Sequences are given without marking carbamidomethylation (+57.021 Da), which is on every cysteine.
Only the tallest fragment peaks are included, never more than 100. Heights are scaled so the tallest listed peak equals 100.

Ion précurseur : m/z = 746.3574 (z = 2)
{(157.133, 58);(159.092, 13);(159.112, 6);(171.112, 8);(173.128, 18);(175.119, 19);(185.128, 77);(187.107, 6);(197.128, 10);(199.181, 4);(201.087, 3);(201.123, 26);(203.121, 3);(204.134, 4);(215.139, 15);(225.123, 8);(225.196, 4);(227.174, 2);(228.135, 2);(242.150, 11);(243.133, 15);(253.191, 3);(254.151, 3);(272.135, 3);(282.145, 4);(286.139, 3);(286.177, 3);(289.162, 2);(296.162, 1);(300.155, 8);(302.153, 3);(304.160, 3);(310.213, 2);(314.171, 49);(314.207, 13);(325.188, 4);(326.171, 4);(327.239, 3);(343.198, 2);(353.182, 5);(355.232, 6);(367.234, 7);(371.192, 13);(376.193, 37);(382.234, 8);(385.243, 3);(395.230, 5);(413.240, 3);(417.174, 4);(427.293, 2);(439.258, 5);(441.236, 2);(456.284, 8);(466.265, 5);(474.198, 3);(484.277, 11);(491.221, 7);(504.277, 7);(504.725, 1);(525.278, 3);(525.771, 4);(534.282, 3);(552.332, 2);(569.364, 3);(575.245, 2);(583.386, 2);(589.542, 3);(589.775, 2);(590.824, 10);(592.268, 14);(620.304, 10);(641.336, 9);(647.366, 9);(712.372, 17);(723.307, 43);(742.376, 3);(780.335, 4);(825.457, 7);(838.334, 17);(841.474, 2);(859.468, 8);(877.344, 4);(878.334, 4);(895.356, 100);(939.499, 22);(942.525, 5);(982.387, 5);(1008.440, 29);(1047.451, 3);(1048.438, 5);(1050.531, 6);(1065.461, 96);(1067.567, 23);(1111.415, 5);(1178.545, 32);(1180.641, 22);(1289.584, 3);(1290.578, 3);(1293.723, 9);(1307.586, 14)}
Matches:
  ALELGLGDMTDSNR: near certain, 99%
Precursor mass error: -2.2 ppm
Bonds covered: 12 of 13
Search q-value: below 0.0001
Protein: OmpA domain protein (SPO0055, Q5LWK2)
Location: 171-184
Protein's organism: Ruegeria pomeroyi
Precursor neutral mass: 1490.700 Da
Residues the ladder does not order: A1-L2
Fragment annotation: 157.13 (a2), 171.11 (int. LG), 175.12 (y1), 185.13 (b2), 215.14 (int. LE-CO), 225.12 (int. LE-H2O), 228.14 (int. GLG), 243.13 (int. LE), 272.14 (y2-NH3), 282.15 (int. ELG-H2O), 286.14 (int. LGD), 286.18 (a3), 289.16 (y2), 296.16 (b3-H2O), 300.16 (int. ELG), 314.17 (b3), 376.19 (y3), 413.24 (int. LELG), 456.28 (a5), 466.27 (b5-H2O), 474.20 (y4-NH3), 484.28 (b5), 491.22 (y4), 504.73 (y9(2+)), 575.25 (y5-NH3), 589.78 (y11(2+)), 592.27 (y5), 723.31 (y6), 838.33 (y7), 877.34 (y8-H2O), 878.33 (y8-NH3), 895.36 (y8), 1008.44 (y9), 1047.45 (y10-H2O), 1048.44 (y10-NH3), 1065.46 (y10), 1178.55 (y11), 1289.58 (y12-H2O), 1290.58 (y12-H2O iso1), 1307.59 (y12)
Likely also present: KLVEISGNTWESDCPFGDGK, charge 3, m/z 747.01; its peaks: 204.13 (y2), 620.30 (y6), 780.34 (y7), 841.47 (b8), 942.53 (b9), 982.39 (y9)

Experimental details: The study's record names Alteromonas macleodii and Ruegeria pomeroyi DSS-3. Sample details: strain: DSS-3; material: cells; medium: acetate. The peptides result from digestion with trypsin. Instrument = Orbitrap Fusion.